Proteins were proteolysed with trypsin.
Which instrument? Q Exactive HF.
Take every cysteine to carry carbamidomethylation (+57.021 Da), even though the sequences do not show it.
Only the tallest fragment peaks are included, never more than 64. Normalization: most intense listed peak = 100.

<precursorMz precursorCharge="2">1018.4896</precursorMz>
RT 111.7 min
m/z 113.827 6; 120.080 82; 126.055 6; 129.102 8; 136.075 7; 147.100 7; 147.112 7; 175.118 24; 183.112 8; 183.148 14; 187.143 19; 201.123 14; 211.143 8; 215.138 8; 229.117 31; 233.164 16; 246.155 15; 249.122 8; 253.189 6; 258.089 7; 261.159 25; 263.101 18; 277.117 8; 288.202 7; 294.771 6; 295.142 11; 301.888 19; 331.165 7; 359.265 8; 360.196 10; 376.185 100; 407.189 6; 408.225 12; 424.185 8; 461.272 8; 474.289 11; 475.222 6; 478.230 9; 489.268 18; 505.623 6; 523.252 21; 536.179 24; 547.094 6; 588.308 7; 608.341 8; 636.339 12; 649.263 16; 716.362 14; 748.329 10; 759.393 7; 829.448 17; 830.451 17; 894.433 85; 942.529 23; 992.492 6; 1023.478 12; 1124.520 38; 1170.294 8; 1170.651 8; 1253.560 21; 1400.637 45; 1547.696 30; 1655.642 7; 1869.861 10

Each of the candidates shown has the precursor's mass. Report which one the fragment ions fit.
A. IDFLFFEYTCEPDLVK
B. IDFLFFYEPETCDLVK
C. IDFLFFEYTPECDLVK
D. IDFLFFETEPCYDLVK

D fits best. b and y ions with a match: 11 for A, 10 for B, 11 for C and 13 for D.

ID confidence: 99%
Peak labels: 120.080 -> immonium F; 129.102 -> y1-H2O; 136.075 -> immonium Y; 147.112 -> y1; 201.123 -> a2; 229.117 -> b2; 233.164 -> int(FL-CO); 249.122 -> int(FE-CO); 258.089 -> int(PC); 261.159 -> int(FL); 263.101 -> int(DF); 277.117 -> int(FE); 295.142 -> int(FF); 359.265 -> y3; 376.185 -> b3; 408.225 -> int(FLF); 424.185 -> int(FFE); 461.272 -> a4; 474.289 -> y4; 489.268 -> b4; 523.252 -> int(DFLF); 536.179 -> int(PCYD); 608.341 -> a5; 636.339 -> b5; 649.263 -> int(PCYDL); 748.329 -> int(PCYDLV); 894.433 -> y7; 1023.478 -> y8; 1124.520 -> y9; 1253.560 -> y10; 1400.637 -> y11; 1547.696 -> y12